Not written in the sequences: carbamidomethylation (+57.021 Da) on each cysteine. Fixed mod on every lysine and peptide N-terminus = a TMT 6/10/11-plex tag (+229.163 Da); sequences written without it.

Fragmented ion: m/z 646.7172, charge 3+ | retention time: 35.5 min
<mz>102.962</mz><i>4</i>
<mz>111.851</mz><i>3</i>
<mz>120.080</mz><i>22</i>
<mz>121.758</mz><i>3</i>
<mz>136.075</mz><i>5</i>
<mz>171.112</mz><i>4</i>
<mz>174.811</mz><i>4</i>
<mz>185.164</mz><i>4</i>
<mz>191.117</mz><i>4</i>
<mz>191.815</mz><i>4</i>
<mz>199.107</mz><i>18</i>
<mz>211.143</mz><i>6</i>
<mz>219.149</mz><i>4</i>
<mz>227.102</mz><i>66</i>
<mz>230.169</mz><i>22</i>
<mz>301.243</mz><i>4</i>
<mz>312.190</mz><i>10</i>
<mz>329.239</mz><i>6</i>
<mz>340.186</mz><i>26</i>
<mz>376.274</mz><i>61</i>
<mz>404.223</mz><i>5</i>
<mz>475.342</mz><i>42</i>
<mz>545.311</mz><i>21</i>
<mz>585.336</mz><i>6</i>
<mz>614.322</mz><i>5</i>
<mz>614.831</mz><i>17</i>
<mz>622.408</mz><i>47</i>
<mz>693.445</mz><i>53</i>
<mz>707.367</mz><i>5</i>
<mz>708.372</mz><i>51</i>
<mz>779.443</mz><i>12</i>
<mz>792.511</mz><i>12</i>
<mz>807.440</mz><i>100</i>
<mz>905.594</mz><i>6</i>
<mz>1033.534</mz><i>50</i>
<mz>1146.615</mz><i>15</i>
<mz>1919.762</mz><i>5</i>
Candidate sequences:
* VSEYVPEIVAFVK (almost certain)
Modifications: only the fixed ones
Formula: C87[13C]8H150N16[15N]2O24
Precursor error: +0.9 ppm
Explained intensity: 88%
Cleavages seen: 10 of 12
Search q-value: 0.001
Marked peaks: {"807.440": "b5", "227.102": "internal-PE", "376.274": "y1", "693.445": "y4", "708.372": "b4", "1033.534": "b7", "622.408": "y3", "475.342": "y2", "340.186": "internal-PEI", "230.169": "intact tag", "120.080": "Imm-F", "545.311": "b3", "199.107": "internal-PE-28", "1146.615": "b8", "792.511": "y5", "779.443": "a5", "905.594": "y6", "329.239": "b1", "136.075": "Imm-Y", "171.112": "internal-VA", "301.243": "a1"}

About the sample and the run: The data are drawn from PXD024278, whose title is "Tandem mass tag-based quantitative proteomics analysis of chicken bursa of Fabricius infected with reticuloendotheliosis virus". Organism: Gallus gallus. Sample details: strain: specific-pathogen-free chicken; material: bursa of Fabricius; fraction: 8. Enzymatic digestion was performed using trypsin. Note that the data were acquired on Q Exactive Plus with HCD fragmentation.